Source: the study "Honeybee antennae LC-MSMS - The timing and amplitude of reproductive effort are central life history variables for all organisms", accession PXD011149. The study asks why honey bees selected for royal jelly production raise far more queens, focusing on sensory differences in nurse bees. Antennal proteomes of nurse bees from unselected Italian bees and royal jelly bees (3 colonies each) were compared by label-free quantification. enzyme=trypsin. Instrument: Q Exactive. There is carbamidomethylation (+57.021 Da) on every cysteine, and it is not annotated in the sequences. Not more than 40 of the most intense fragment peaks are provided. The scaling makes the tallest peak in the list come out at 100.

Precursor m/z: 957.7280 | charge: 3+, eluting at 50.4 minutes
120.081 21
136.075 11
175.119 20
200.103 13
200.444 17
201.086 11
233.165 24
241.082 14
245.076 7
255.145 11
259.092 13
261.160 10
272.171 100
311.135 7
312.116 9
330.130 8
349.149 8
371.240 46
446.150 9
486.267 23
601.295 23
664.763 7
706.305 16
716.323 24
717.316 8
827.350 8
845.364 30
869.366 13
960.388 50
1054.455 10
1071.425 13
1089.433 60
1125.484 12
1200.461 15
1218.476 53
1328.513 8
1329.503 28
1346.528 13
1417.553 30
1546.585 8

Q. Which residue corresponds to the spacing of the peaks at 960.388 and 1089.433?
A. The difference is 129.045, which corresponds to glutamate (E), residue mass 129.043.

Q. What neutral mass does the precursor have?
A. Multiplying (m/z − 1.00728) by 3 gives a neutral mass of 2870.162 Da.

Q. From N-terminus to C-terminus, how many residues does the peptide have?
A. Length: 26 residues.

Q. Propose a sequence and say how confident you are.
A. FIDSDGAYGQAAEEAQEEDEDDDVPR
Est. probability: 99%

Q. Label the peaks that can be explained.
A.
272.171	y2
1089.433	y9
1218.476	y10
960.388	y8
371.240	y3
845.364	y7
1329.503	y11-NH3
233.165	a2
716.323	y6
486.267	y4
601.295	y5
120.081	imm F
175.119	y1
706.305	b7
1200.461	y10-H2O
241.082	internal EE-H2O
1071.425	y9-H2O
200.103	internal QA
1346.528	y11
869.366	b8
259.092	internal EE
1125.484	b11
201.086	internal AE
136.075	imm Y
255.145	y2-NH3
1054.455	b10
261.160	b2
312.116	internal AEE-H2O
827.350	y7-H2O
349.149	internal YGQ
330.130	internal AEE
1328.513	y11-H2O
245.076	internal ED
664.763	y11-H2O++